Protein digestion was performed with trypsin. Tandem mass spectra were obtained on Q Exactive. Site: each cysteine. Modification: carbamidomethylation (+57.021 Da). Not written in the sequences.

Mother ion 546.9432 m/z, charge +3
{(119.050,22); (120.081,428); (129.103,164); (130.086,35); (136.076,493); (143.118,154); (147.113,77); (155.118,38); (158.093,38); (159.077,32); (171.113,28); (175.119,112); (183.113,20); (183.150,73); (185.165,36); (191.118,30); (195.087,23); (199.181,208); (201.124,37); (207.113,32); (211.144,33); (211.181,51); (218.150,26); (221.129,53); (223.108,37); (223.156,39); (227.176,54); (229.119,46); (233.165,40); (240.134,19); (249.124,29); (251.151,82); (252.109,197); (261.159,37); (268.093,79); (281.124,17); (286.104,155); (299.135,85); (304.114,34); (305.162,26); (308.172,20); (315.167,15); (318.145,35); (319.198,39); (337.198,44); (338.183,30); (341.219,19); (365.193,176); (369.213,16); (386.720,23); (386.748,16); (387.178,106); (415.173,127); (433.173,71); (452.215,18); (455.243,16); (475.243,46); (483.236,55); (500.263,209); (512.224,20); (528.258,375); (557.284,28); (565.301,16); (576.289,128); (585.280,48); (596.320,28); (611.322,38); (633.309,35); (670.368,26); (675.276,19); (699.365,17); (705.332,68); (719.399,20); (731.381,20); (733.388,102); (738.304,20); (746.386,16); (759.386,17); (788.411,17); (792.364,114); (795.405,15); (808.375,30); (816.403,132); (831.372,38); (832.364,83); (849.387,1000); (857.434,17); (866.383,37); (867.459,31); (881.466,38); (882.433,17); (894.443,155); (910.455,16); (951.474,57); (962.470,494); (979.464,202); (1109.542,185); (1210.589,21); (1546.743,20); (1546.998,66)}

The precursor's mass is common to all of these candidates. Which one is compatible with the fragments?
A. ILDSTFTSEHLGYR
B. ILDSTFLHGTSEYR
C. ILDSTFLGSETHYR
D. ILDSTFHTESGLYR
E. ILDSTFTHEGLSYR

Answer: C, ILDSTFLGSETHYR. Matched b and y ions by option: 6 for A, 7 for B, 11 for C, 6 for D and 6 for E.

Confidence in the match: 99%
Peak assignments: 849.387 [y7], 962.470 [y8], 136.076 [Y immonium], 120.081 [F immonium], 199.181 [a2], 1109.542 [y9], 286.104 [internal DST-H2O], 143.118 [internal LG-CO], 576.289 [y4], 792.364 [y6], 175.119 [y1], 832.364 [y7-NH3], 705.332 [y5], 227.176 [b2], 221.129 [internal TF-CO], 229.119 [internal LD], 475.243 [y3], 233.165 [internal FL-CO], 831.372 [y7-H2O], 158.093 [y1-NH3], 201.124 [internal LD-CO], 261.159 [internal FL], 304.114 [internal DST], 338.183 [y2], 249.124 [internal TF], 171.113 [internal LG], 1210.589 [y10]